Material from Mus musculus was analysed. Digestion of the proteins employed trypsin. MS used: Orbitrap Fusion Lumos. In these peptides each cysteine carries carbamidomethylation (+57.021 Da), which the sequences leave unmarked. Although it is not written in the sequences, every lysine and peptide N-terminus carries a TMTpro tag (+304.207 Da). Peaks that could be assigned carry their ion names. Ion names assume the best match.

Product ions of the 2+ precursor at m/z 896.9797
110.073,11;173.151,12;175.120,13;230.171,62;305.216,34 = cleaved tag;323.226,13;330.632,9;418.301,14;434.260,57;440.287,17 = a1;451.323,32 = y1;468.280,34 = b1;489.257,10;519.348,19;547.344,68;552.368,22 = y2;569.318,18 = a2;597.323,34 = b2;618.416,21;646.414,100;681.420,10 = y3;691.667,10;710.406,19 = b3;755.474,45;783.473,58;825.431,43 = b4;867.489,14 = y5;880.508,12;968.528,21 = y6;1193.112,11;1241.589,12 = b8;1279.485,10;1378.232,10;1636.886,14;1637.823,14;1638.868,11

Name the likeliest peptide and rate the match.
YEIDTGEETK (99%)

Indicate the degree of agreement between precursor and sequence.
m/z (calc) = 896.9767; error = +3.4 ppm.